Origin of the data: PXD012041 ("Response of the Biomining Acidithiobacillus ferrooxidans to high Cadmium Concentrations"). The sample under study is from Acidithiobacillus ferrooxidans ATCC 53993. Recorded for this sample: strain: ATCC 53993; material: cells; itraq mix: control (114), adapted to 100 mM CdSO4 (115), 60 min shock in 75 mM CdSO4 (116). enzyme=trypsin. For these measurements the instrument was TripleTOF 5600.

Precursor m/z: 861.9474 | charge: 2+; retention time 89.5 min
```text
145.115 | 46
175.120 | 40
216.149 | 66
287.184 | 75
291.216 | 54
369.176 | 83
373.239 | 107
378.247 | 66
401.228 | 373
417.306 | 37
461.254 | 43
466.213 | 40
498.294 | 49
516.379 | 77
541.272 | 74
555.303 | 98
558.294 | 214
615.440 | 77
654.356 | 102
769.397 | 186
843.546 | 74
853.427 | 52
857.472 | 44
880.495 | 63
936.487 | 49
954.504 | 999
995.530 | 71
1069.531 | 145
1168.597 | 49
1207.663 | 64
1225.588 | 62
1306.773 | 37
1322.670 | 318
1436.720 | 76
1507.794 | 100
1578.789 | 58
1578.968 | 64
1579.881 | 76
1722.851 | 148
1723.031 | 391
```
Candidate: (itraq4)-AANPGVDPWLPGAGTR
Assignment confidence: 0.99
Also possible: none close
Elemental formula: C74[13C]3H119N22[15N]O22
Calculated mass: 1721.8971 Da
Cleavages seen: 10 of 15
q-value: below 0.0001
Taxon: Acidithiobacillus ferrooxidans
Neutral mass: 1721.880 Da
What each peak is: 175.120 [y1] | 461.254 [y5] | 558.294 [y6] | 857.472 [y8] | 954.504 [y9] | 1069.531 [y10] | 1168.597 [y11] | 1322.670 [y13] | 1436.720 [y14] | 1507.794 [y15] | 216.149 [b1] | 287.184 [b2] | 401.228 [b3] | 555.303 [b5] | 769.397 [b7] | 541.272 [y6-NH3] | 654.356 [y7-NH3] | 936.487 [y9-H2O] | 853.427 [precursor-NH3^2] | 369.176 [int PGVD]